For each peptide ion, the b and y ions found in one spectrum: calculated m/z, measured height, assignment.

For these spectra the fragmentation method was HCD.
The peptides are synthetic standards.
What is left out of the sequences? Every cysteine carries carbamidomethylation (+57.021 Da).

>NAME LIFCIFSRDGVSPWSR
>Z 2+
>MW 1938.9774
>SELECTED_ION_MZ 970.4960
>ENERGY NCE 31
(788.4050; 1000) [y7]
(1152.5870; 640) [b9]
(175.1190; 520) [y1]
(227.1754; 330) [b2]
(545.2831; 230) [y4]
(1395.7090; 210) [b12]
(903.4319; 190) [y8]
(632.3151; 150) [y5]
(534.2745; 130) [b4]
(374.2438; 120) [b3]
(262.1510; 100) [y2]
(857.4119; 80) [y14++]
(1308.6769; 80) [b11]
(794.4269; 70) [b6]
(731.3835; 50) [y6]

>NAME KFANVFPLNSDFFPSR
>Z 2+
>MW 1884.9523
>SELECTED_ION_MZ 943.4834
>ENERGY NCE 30
(1179.5793; 1000) [y10]
(1326.6477; 549) [y11]
(707.3875; 268) [b6]
(653.3406; 232) [y5]
(560.3191; 195) [b5]
(359.2037; 110) [y3]
(1425.7162; 98) [y12]
(1610.7961; 85) [y14]
(1539.7590; 73) [y13]
(276.1707; 61) [b2]
(855.3995; 61) [y7]
(347.2078; 49) [b3]
(969.4424; 49) [y8]
(1233.6262; 49) [b11]
(506.2722; 37) [y4]
(1082.5265; 37) [y9]
(1527.7631; 37) [b13]
(175.1190; 24) [y1]
(461.2507; 24) [b4]
(590.2933; 24) [y10++]
(1031.5673; 12) [b9]
(1757.8646; 12) [y15]

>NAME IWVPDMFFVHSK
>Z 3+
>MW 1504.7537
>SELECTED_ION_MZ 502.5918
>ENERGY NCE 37
(300.1707; 1000) [b2]
(371.2037; 890) [y3]
(617.3406; 530) [y5]
(764.4090; 410) [y6]
(1010.4764; 410) [y8]
(234.1448; 390) [y2]
(470.2722; 340) [y4]
(554.2682; 320) [y9++]
(895.4495; 320) [y7]
(1107.5292; 270) [y9]
(399.2391; 180) [b3]
(147.1128; 100) [y1]
(742.3593; 30) [b6]

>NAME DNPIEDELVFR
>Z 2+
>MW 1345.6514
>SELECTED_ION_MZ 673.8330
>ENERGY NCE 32
(907.4520; 1000) [y7]
(559.2980; 610) [y9++]
(778.4094; 410) [y6]
(1020.5360; 360) [y8]
(230.0771; 340) [b2]
(1117.5887; 320) [y9]
(663.3824; 210) [y5]
(175.1190; 140) [y1]
(322.1874; 140) [y2]
(327.1299; 120) [b3]
(534.3398; 110) [y4]
(421.2558; 90) [y3]
(440.2140; 30) [b4]
(510.7717; 10) [y8++]

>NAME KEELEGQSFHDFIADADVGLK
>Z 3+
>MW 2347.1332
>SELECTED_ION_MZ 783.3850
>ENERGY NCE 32
(416.2867; 1000) [y4]
(650.7938; 1000) [b11++]
(147.1128; 697) [y1]
(788.4149; 697) [y8]
(317.2183; 530) [y3]
(1048.5674; 515) [y10]
(1163.5942; 439) [y11]
(860.4205; 333) [y16++]
(258.1448; 318) [b2]
(602.3508; 318) [y6]
(724.3281; 318) [b12++]
(901.4989; 318) [y9]
(717.3777; 273) [y7]
(966.9341; 273) [b17++]
(260.1969; 258) [y2]
(981.4838; 242) [y18++]
(1046.0051; 242) [y19++]
(1110.5264; 227) [y20++]
(924.9418; 212) [y17++]
(593.2804; 197) [b10++]
(873.9021; 182) [b15++]
(767.8804; 167) [y14++]
(1300.6532; 167) [y12]
(387.1874; 151) [b3]
(629.3141; 151) [b5]
(780.8701; 151) [b13++]
(686.3356; 136) [b6]
(531.3137; 121) [y5]
(814.3941; 121) [b7]
(909.4207; 121) [b16++]
(500.2715; 106) [b4]
(816.3887; 91) [b14++]
(1101.5211; 91) [b20++]
(1447.7216; 61) [y13]
(1185.5535; 45) [b10]

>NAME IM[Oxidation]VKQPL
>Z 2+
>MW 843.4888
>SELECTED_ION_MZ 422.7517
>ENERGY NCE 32
(229.1547; 1000) [y2]
(261.1267; 420) [b2]
(616.3487; 270) [b5]
(731.4120; 170) [y6]
(584.3766; 160) [y5]
(360.1952; 150) [b3]
(357.2044; 130) [b6++]
(132.1019; 100) [y1]
(485.3082; 100) [y4]
(488.2901; 70) [b4]
(366.2097; 50) [y6++]
(308.6780; 30) [b5++]
(713.4014; 20) [b6]

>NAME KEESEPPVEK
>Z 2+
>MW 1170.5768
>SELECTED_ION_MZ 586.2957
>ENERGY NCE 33
(569.3293; 1000) [y5]
(1043.4891; 350) [y9]
(914.4465; 320) [y8]
(258.1448; 290) [b2]
(603.2620; 290) [b5]
(896.4360; 290) [b8]
(147.1128; 210) [y1]
(276.1554; 190) [y2]
(700.3148; 140) [b6]
(785.4039; 140) [y7]
(1025.4786; 130) [b9]
(472.2766; 110) [y4]
(350.6610; 50) [b6++]
(399.1874; 50) [b7++]
(375.2238; 40) [y3]
(387.1874; 40) [b3]
(474.2195; 30) [b4]
(698.3719; 30) [y6]

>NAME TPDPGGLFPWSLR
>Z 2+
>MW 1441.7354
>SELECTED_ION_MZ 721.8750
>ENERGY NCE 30
(1129.6152; 1000) [y10]
(565.3113; 660) [y10++]
(658.3671; 620) [y5]
(314.1347; 420) [b3]
(805.4355; 380) [y6]
(1032.5625; 260) [y9]
(1244.6422; 210) [y11]
(199.1077; 180) [b2]
(975.5411; 170) [y8]
(671.3511; 140) [y12++]
(918.5196; 100) [y7]
(622.8248; 80) [y11++]
(175.1190; 60) [y1]
(638.3144; 50) [b7]
(375.2350; 40) [y3]
(785.3828; 40) [b8]
(561.3143; 30) [y4]
(288.2030; 20) [y2]
(468.2089; 20) [b5]
(525.2303; 20) [b6]
(403.2214; 10) [y6++]
(411.1874; 10) [b4]

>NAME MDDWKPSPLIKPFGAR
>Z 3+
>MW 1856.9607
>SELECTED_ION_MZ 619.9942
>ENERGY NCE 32
(547.2987; 1000) [y5]
(591.8533; 310) [y11++]
(499.8109; 260) [y9++]
(675.3937; 240) [y6]
(362.1017; 210) [b3]
(655.9008; 140) [y12++]
(788.4777; 140) [y7]
(1182.6993; 110) [y11]
(274.1530; 90) [y5++]
(1070.4976; 90) [b9]
(338.2005; 70) [y6++]
(450.2459; 70) [y4]
(543.3269; 70) [y10++]
(247.0747; 60) [b2]
(548.1810; 60) [b4]
(998.6146; 60) [y9]
(175.1190; 50) [y1]
(860.3607; 50) [b7]
(863.9674; 40) [y15++]
(303.1775; 30) [y3]
(479.2104; 30) [b8++]
(748.9404; 30) [y13++]
(806.4539; 30) [y14++]
(901.5618; 30) [y8]
(676.2759; 20) [b5]
(1085.6466; 20) [y10]
(773.3287; 10) [b6]

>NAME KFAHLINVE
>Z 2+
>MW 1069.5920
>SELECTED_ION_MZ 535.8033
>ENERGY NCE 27
(412.7425; 1000) [b7++]
(462.2767; 970) [b8++]
(824.4777; 650) [b7]
(710.4348; 480) [b6]
(148.0604; 430) [y1]
(247.1288; 390) [y2]
(597.3508; 260) [b5]
(923.5461; 230) [b8]
(484.2667; 170) [b4]
(361.1718; 120) [y3]
(795.4359; 90) [y7]
(355.7210; 80) [b6++]
(474.2558; 80) [y4]
(724.3988; 80) [y6]
(942.5043; 80) [y8]
(299.1790; 40) [b5++]
(347.2078; 40) [b3]
(587.3399; 40) [y5]
(276.1707; 30) [b2]

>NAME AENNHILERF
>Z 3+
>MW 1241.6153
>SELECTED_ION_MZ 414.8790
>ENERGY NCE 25
(521.7751; 1000) [y8++]
(586.2964; 620) [y9++]
(564.3140; 330) [y4]
(201.0870; 200) [b2]
(677.3981; 200) [y5]
(166.0863; 190) [y1]
(407.7321; 190) [y6++]
(451.2299; 100) [y3]
(464.7536; 100) [y7++]
(814.4570; 90) [y6]
(566.2318; 50) [b5]
(322.1874; 40) [y2]
(283.6195; 20) [b5++]

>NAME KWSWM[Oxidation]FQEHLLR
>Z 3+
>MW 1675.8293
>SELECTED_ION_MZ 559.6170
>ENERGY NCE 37
(538.3460; 1000) [y4]
(942.5156; 896) [y7]
(667.3886; 836) [y5]
(175.1190; 657) [y1]
(401.2871; 642) [y3]
(795.4471; 582) [y6]
(288.2030; 493) [y2]
(269.6766; 239) [y4++]
(545.2791; 179) [y8++]
(1089.5510; 134) [y8]
(471.7614; 119) [y7++]
(315.1815; 105) [b2]
(588.2929; 90) [b4]
(681.8348; 75) [y10++]
(735.3283; 75) [b5]
(158.0944; 60) [b2++]
(368.1678; 60) [b5++]
(638.3188; 60) [y9++]
(398.2272; 45) [y6++]
(402.2136; 45) [b3]
(334.1979; 30) [y5++]
(882.3967; 15) [b6]
(1139.4979; 15) [b8]
(1362.6624; 15) [y10]

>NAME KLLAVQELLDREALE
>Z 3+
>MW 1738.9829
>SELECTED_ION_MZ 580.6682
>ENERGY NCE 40
(148.0604; 1000) [y1]
(845.4363; 620) [y7]
(525.3759; 480) [b5]
(732.3522; 420) [y6]
(426.3075; 380) [b4]
(782.4771; 290) [b7]
(261.1445; 230) [y2]
(617.3253; 190) [y5]
(355.2704; 170) [b3]
(653.4344; 160) [b6]
(704.9116; 160) [b12++]
(958.5204; 150) [y8]
(242.1863; 100) [b2]
(740.4301; 90) [b13++]
(1087.5630; 90) [y9]
(895.5612; 70) [b8]
(640.3903; 50) [b11++]
(327.2209; 40) [b6++]
(391.7422; 30) [b7++]
(263.1916; 10) [b5++]

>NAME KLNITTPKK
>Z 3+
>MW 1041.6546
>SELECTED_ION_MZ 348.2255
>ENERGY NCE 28
(372.2605; 1000) [y3]
(473.3082; 419) [y4]
(356.2292; 366) [b3]
(147.1128; 301) [y1]
(469.3133; 301) [b4]
(574.3559; 280) [y5]
(275.2078; 247) [y2]
(186.6339; 161) [y3++]
(687.4399; 86) [y6]
(801.4828; 65) [y7]
(285.6841; 54) [b5++]
(457.7871; 54) [y8++]
(570.3610; 54) [b5]